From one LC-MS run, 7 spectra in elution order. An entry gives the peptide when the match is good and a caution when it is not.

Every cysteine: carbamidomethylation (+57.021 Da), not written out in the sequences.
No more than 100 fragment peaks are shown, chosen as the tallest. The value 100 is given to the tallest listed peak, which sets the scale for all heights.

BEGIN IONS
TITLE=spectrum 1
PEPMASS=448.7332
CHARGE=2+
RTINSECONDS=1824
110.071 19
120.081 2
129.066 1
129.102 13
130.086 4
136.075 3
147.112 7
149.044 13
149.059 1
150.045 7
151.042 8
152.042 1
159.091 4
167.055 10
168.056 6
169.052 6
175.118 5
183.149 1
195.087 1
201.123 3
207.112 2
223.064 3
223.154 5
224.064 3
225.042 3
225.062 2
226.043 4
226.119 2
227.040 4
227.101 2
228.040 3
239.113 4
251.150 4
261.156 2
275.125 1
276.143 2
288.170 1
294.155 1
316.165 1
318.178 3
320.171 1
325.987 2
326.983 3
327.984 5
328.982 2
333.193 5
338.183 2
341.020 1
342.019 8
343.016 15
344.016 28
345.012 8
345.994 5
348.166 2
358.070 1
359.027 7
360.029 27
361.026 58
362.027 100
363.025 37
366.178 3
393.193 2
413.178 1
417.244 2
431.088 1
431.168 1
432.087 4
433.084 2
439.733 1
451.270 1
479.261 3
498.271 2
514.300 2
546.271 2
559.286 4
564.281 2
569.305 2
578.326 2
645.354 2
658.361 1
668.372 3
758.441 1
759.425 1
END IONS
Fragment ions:
* 147.112 = y1
* 333.193 = y2
* 559.286 = y4
* 658.361 = y5
* 239.113 = b2
* 338.183 = b3
* 564.281 = b5
* 129.102 = y1-H2O
* 130.086 = y1-NH3
* 316.165 = y2-NH3
* 320.171 = b3-H2O
* 546.271 = b5-H2O
* 439.733 = precursor-H2O(2+)
* 110.071 = immonium H
* 159.091 = immonium W
Proposed peptides: {"HTVPEWK": "90%"}
Chemical formula: C42H61N11O11; Precursor error: -3.7 ppm
Likely interfering peptide: HLDLVGNK [z=2] - b2 251.150, y2 261.156, y3 318.178, b3 366.178, y4 417.244, b4 479.261, b5 578.326, y6 645.354, y7 758.441

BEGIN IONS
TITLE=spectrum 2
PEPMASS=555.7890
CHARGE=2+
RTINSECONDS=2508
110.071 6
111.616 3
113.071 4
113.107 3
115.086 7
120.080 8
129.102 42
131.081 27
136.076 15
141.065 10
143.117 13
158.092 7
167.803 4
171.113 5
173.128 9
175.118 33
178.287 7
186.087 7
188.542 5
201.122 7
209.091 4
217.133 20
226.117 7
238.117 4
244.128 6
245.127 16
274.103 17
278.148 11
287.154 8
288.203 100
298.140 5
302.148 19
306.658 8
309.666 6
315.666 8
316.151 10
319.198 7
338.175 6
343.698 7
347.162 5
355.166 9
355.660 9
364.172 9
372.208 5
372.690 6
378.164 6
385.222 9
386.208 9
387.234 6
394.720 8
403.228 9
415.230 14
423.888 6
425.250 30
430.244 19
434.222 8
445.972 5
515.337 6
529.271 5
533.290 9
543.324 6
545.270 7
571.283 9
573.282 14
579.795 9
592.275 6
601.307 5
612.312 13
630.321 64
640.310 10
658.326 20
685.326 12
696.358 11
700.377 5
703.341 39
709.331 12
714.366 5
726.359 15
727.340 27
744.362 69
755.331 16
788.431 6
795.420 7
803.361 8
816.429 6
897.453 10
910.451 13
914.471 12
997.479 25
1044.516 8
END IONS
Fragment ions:
* 319.198 = y3
* 434.222 = y4
* 533.290 = y5
* 696.358 = y6
* 795.420 = y7
* 910.451 = y8
* 997.479 = y9
* 201.122 = b2
* 316.151 = b3
* 129.102 = y1-H2O
* 298.140 = b3-H2O
* 173.128 = a2
* 136.076 = immonium Y
Proposed peptides: {"ISDVYVDTAK": "90%"}
Chemical formula: C49H79N11O18; Precursor error: +2.7 ppm

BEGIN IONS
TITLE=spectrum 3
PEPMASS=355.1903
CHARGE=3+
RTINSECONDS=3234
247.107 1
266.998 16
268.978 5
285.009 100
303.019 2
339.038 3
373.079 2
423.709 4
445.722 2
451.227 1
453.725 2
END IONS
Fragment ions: none made
Proposed peptides: {"IRTEM(ox)ELR": "60%"}

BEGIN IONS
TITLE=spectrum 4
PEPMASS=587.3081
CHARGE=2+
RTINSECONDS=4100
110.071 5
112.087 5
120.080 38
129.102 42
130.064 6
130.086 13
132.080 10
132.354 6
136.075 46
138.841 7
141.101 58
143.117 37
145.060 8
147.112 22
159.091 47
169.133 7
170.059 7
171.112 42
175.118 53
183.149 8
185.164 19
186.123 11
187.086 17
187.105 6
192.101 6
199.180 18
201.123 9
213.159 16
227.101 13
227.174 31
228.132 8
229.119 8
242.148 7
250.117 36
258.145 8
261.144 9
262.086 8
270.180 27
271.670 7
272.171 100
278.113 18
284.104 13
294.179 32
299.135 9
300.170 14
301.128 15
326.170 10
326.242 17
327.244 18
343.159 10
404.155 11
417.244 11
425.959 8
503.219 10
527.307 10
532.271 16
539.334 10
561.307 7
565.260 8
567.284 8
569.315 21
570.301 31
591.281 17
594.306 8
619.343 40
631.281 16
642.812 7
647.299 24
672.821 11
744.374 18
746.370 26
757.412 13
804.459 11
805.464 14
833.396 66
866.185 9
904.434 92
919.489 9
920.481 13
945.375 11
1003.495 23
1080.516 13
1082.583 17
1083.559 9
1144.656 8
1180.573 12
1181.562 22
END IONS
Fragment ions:
* 175.118 = y1
* 417.244 = y3
* 532.271 = y4
* 647.299 = y5
* 746.370 = y6
* 833.396 = y7
* 904.434 = y8
* 1003.495 = y9
* 171.112 = b2
* 270.180 = b3
* 143.117 = a2
* 258.145 = internal VAS
* 112.087 = immonium R-NH3
Proposed peptides: {"GLVASVDDLER": "99%"}
Chemical formula: C49H84N14O19; Precursor error: -1.8 ppm

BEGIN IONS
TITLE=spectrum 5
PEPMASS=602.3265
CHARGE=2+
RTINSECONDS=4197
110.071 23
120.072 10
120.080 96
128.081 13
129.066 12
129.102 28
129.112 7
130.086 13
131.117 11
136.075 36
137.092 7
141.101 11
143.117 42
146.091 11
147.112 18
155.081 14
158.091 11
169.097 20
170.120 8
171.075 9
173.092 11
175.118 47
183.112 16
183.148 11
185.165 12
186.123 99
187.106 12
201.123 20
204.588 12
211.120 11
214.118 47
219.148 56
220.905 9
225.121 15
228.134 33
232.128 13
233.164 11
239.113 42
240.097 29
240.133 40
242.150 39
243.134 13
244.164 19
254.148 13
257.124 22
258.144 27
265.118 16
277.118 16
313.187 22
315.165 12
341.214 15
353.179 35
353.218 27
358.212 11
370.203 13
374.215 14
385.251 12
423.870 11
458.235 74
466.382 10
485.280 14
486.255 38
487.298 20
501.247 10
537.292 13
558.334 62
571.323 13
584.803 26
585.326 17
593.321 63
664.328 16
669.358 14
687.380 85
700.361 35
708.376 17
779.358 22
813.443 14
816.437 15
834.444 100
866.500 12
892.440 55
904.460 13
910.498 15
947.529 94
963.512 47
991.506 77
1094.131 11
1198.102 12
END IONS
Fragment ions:
* 175.118 = y1
* 374.215 = y3
* 487.298 = y4
* 558.334 = y5
* 687.380 = y6
* 834.444 = y7
* 947.529 = y8
* 257.124 = b2
* 370.203 = b3
* 158.091 = y1-NH3
* 669.358 = y6-H2O
* 816.437 = y7-H2O
* 239.113 = b2-H2O
* 240.097 = b2-NH3
* 353.179 = b3-NH3
* 593.321 = precursor-H2O(2+)
* 120.080 = immonium F
* 129.112 = immonium R
Proposed peptides: {"QQLFEAIQAR": "99%"}
Chemical formula: C53H86N16O16; Precursor error: -1.9 ppm
Likely interfering peptide: NVVLDEFGSPK [z=2] - y1 147.112, b2 214.118, y2 244.164, b3 313.187, y6 664.328, y7 779.358, y8 892.440, y9 991.506

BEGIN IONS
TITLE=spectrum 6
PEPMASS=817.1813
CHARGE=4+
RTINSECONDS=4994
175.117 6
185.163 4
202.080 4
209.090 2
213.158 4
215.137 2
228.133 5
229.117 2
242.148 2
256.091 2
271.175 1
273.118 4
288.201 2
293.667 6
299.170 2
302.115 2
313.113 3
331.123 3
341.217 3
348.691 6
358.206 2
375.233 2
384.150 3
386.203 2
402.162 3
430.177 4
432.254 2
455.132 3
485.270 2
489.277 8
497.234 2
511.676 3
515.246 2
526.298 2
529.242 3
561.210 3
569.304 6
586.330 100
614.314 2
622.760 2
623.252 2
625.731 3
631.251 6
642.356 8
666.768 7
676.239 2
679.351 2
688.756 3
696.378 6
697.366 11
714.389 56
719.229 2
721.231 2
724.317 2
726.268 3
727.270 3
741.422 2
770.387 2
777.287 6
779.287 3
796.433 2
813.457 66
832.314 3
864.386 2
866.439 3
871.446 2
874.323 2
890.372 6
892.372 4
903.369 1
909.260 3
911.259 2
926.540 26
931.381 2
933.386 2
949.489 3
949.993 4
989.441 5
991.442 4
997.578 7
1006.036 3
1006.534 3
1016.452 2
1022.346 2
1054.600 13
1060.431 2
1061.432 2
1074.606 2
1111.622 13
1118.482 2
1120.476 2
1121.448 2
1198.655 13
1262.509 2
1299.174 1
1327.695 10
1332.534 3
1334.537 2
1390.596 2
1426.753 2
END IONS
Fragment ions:
* 175.117 = y1
* 642.356 = y6
* 741.422 = y7
* 489.277 = y9(2+)
* 1074.606 = y10
* 871.446 = y16(2+)
* 614.314 = y17(3+)
* 949.489 = y18(2+)
* 1006.036 = y19(2+)
* 215.137 = a2
* 949.993 = y18(2+)+i
* 1006.534 = y19(2+)+i
Proposed peptides: {"ELGGVTLPSTNSVLGVYSSSKDPVHVPSPVSR": "90%"}
Chemical formula: C143H233N39O48; Precursor error: -0.9 ppm

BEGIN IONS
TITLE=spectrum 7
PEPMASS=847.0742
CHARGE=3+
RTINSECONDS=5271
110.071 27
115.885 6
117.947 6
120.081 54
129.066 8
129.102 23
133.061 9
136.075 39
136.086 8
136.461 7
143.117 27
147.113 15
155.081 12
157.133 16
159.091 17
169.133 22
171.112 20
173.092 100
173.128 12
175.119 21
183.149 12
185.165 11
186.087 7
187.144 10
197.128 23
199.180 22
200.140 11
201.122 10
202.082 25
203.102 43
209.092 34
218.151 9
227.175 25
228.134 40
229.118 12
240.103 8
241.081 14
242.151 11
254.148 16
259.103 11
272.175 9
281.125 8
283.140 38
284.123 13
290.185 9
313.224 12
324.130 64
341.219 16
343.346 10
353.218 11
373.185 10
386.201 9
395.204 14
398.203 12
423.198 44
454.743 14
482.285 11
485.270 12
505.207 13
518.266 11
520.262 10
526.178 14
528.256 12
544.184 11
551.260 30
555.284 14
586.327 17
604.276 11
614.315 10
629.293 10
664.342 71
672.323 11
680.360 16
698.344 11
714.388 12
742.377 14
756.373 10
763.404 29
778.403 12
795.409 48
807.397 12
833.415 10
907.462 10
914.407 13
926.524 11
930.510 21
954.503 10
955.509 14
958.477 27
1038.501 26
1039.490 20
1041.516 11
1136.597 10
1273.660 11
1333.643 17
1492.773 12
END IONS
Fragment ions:
* 175.119 = y1
* 482.285 = y4
* 698.344 = y6
* 795.409 = y7
* 398.203 = y7(2+)
* 958.477 = y8
* 1333.643 = y11
* 202.082 = b2
* 259.103 = b3
* 680.360 = y6-H2O
* 110.071 = immonium H
* 120.081 = immonium F
* 136.075 = immonium Y
Proposed peptides: {"NSGYSEQVVELDFLYPSEGIHR": "90%"}
Chemical formula: C113H167N29O38; Precursor error: -0.8 ppm

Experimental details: The sample originates from Arabidopsis thaliana. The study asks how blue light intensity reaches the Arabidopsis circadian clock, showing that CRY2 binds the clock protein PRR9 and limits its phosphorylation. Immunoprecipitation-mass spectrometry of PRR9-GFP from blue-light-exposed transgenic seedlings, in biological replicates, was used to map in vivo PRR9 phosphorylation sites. Experimental condition: genotype: PRR9:PRR9-GFP transgenic; material: seedlings; treatment: blue light 40 µmol m-2 s-1; time: 5 h blue light from ZT0 (ZT5); medium: MS medium with 3% sucrose; extract: GFP-Trap immunoprecipitation of PRR9-GFP, on-bead trypsin digest. Protein cleavage by trypsin. Which instrument and fragmentation? Orbitrap Fusion Lumos and HCD.